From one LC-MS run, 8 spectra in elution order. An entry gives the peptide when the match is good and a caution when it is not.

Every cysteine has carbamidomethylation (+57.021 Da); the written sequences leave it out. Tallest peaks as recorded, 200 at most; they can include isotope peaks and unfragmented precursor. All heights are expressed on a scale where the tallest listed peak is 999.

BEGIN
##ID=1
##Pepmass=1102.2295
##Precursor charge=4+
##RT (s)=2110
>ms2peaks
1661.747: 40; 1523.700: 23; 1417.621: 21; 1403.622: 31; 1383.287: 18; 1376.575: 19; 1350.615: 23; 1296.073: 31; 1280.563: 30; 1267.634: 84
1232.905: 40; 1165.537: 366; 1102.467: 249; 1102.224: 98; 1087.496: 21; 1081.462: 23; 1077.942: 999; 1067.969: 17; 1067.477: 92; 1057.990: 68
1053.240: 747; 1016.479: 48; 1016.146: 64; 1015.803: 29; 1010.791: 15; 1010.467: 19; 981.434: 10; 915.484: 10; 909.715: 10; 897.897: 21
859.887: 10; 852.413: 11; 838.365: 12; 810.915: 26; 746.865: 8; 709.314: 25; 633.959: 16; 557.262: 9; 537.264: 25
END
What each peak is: [(838.365, "y6"), (981.434, "y16^2"), (1296.073, "b24^2"), (1350.615, "b12")]
Top hit: HEQIFDSPQGPNFN[+0.9840]GPHGPGNQSFS[+79.9663]NPLNRASGHYFDEK at M+1
Posterior probability: 0.35
Also possible: HEQIFDSPQGPNFNGPHGPGN[+0.9840]QSFS[+79.9663]NPLNRASGHYFDEK at M+1 0.05; another sequence or form 0.60

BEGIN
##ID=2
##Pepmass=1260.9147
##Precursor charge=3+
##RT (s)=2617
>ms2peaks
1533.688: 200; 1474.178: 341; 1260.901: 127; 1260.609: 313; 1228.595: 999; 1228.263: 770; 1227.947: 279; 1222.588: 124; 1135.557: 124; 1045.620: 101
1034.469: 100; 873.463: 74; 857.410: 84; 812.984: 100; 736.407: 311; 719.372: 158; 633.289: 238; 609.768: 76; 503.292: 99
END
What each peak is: [(503.292, "y4"), (719.372, "y6"), (736.407, "b6"), (1045.620, "b9"), (1135.557, "y10"), (1228.263, "precursor-98^3"), (1228.595, "precursor-98^3 isotope"), (1474.178, "y27-98^2")]
Top hit: KTQQLHPVLQKPS[+79.9663]VFGN[+0.9840]DSDDDDETSVSESLQR
Posterior probability: 0.25
Also possible: KTQQLHPVLQKPSVFGNDS[+79.9663]DDDDETSVSESLQR at M+1 0.10; KTQQLHPVLQKPS[+79.9663]VFGNDSDDDDETSVSESLQR at M+1 0.10; KTQQLHPVLQ[+0.9840]KPS[+79.9663]VFGNDSDDDDETSVSESLQR 0.05; another sequence or form 0.50

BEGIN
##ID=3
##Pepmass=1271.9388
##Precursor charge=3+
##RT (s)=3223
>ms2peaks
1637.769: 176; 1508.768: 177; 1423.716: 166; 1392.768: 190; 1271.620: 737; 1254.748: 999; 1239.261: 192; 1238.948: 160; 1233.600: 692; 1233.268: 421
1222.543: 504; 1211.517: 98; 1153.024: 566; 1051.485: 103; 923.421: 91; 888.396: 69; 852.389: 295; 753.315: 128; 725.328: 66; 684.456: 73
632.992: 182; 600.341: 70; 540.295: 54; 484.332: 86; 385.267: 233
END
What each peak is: [(484.332, "y4"), (684.456, "y6"), (725.328, "a7"), (753.315, "b7"), (852.389, "b8"), (923.421, "b9"), (1051.485, "b10"), (1153.024, "b22^2"), (1233.600, "y35^3"), (1238.948, "precursor-98^3"), (1254.748, "y12"), (1508.768, "y14"), (1637.769, "b16")]
Top hit: NTAAEEHVAQGDATLEHSTNLDSS[+79.9663]PSLSSVTVVPLR at M+1
Posterior probability: 0.50
Also possible: NTAAEEHVAQGDATLEHSTNLDS[+79.9663]SPSLSSVTVVPLR at M+1 0.05; another sequence or form 0.45
Too few site-determining ions to place the modification firmly.

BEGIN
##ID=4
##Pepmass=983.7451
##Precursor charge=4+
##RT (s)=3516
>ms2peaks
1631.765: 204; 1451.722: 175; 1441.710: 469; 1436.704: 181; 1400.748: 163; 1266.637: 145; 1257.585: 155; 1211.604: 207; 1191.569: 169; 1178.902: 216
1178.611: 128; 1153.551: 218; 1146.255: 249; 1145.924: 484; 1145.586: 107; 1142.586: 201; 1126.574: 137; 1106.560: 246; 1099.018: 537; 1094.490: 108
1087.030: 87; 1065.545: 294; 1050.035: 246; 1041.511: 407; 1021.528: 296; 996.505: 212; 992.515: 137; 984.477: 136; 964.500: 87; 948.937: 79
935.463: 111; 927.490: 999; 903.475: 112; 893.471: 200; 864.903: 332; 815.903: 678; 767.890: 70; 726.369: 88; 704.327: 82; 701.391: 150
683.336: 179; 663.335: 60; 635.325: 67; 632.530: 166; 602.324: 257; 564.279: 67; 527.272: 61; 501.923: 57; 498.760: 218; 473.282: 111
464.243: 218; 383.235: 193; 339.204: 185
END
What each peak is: [(339.204, "internal PLQ"), (383.235, "b4"), (464.243, "y8^2"), (473.282, "y4"), (498.760, "y9-98^2"), (602.324, "y5"), (701.391, "y6"), (815.903, "y15-98^2"), (864.903, "y15^2"), (927.490, "y8"), (948.937, "y17^2"), (964.500, "b10"), (992.515, "y19-98^2"), (996.505, "y9-98"), (1041.511, "y19^2"), (1065.545, "b11"), (1094.490, "y9"), (1145.586, "b12-17"), (1211.604, "y11-98"), (1436.704, "y13-98"), (1631.765, "y14")]
Top hit: TAPLPPASQTTPLQM[+15.9949]ALNGKPAPPPQSQS[+79.9663]PEVEQLGR at M+2
Posterior probability: 0.60
Also possible: TAPLPPASQTTPLQM[+15.9949]ALN[+0.9840]GKPAPPPQS[+79.9663]QSPEVEQLGR at M+1 0.30

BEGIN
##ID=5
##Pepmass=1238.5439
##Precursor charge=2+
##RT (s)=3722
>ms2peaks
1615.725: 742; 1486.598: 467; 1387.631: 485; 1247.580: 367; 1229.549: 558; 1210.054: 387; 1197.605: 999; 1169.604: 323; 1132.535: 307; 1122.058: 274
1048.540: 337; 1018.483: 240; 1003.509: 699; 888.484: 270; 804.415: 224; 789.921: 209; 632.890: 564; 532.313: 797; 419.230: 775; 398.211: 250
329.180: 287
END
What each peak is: [(329.180, "b3"), (398.211, "b4-18"), (419.230, "y4"), (532.313, "y5"), (888.484, "y8"), (1003.509, "y9"), (1132.535, "y10"), (1229.549, "precursor-18^2"), (1247.580, "y11"), (1387.631, "y13-98"), (1615.725, "y15-98")]
Top hit: SQLSFAEDIS[+79.9663]ADEDDQILSQGK
Posterior probability: 0.85
Also possible: another sequence or form 0.15
Molecular formula: C100H159N26O45P | Monoisotopic mass: 2475.0690 Da | Precursor error: +1.7 ppm | Explained intensity: 58%

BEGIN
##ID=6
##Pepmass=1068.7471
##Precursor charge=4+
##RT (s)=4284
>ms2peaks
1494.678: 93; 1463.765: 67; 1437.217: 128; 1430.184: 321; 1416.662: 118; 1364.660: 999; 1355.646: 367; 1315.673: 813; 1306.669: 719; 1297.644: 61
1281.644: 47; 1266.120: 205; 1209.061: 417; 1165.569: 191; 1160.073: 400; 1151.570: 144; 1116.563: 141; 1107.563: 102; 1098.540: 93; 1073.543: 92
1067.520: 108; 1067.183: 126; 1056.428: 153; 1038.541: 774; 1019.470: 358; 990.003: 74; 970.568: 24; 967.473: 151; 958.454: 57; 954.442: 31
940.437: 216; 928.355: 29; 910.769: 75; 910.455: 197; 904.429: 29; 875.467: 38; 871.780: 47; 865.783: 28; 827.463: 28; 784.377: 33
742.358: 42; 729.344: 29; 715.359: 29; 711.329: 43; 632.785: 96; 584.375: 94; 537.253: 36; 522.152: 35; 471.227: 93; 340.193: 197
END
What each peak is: [(522.152, "b5-18"), (584.375, "y5"), (729.344, "b8-98"), (827.463, "y7"), (928.355, "b9"), (958.454, "b10-98"), (990.003, "y18^2"), (1038.541, "y19^2"), (1056.428, "b10"), (1116.563, "y21-98^2"), (1160.073, "y22-98^2"), (1165.569, "y21^2"), (1209.061, "y22^2"), (1297.644, "b13-98"), (1315.673, "y25-98^2"), (1355.646, "y25-18^2"), (1364.660, "y25^2"), (1463.765, "y14")]
Top hit: SSS[+79.9663]PTSSLTQPIEM[+15.9949]PTLSSS[+79.9663]PTEERPTVGPGQQDNPLLK at M+2
Posterior probability: 0.40
Also possible: SS[+79.9663]SPTSSLTQPIEM[+15.9949]PTLSSS[+79.9663]PTEERPTVGPGQQDNPLLK at M+2 0.10; SSSPTS[+79.9663]SLTQPIEM[+15.9949]PTLSSS[+79.9663]PTEERPTVGPGQQDNPLLK at M+2 0.05; SSSPTSS[+79.9663]LTQPIEM[+15.9949]PTLSSS[+79.9663]PTEERPTVGPGQQDNPLLK at M+2 0.05; another sequence or form 0.40
Too few site-determining ions to place the modification firmly.

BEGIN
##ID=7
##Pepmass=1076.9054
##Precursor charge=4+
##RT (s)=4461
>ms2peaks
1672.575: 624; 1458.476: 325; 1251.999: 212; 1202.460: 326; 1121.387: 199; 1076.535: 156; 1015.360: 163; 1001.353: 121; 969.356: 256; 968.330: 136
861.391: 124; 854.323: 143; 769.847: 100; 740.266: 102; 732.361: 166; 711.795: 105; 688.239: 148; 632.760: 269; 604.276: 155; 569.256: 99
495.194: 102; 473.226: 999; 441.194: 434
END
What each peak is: [(473.226, "y4"), (495.194, "b4"), (569.256, "internal PEVDGA"), (604.276, "y5"), (732.361, "y6"), (740.266, "b6"), (854.323, "b7"), (861.391, "y7"), (1001.353, "b8"), (1202.460, "y22-98^2")]
Top hit: FSEMMNNM[+15.9949]GGDEDVDLPEVDGADDDSQDS[+79.9663]DDEKMPDLE at M+2
Posterior probability: 0.35
Also possible: FSEMMNNM[+15.9949]GGDEDVDLPEVDGADDDS[+79.9663]QDSDDEKMPDLE at M+2 0.20; another sequence or form 0.45
Too few site-determining ions to place the modification firmly.

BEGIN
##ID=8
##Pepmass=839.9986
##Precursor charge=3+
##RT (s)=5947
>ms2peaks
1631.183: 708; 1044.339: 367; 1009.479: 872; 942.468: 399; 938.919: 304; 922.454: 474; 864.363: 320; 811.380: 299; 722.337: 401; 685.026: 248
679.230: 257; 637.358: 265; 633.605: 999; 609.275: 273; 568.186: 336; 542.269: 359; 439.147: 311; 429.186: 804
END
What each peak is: [(429.186, "b3"), (542.269, "b4"), (679.230, "y6"), (811.380, "b6-18"), (942.468, "b7")]
Top hit: NQWLTWLET[+79.9663]AEEEESEEEAD
Posterior probability: 0.30
Also possible: NQWLTWLETAEEEES[+79.9663]EEEAD 0.30; another sequence or form 0.40
Too few site-determining ions to place the modification firmly.

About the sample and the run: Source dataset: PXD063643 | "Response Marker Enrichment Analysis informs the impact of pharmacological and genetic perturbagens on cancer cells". Species of origin: Homo sapiens. This study builds and validates an enrichment method, Response Marker Enrichment Analysis, for inferring the effects of drugs on cancer cells from proteomics data. In this phosphoproteomics set, three acute myeloid leukaemia cell lines (P31/FUJ, MV4-11, HL-60) were treated with cytarabine for 2, 6 or 24 hours or left as controls, in triplicate, to build compound activity marker signatures. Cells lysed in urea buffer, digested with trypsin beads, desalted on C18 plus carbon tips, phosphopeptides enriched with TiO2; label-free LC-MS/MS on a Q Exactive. Sample conditions: strain: HL-60; material: acute myeloid leukaemia cell line cells; health: acute myeloid leukaemia; treatment: cytarabine; dose: 2 µM; time: 2 h; extract: phosphopeptide enrichment (TiO2). Cleavage enzyme: trypsin. Which instrument? Q Exactive.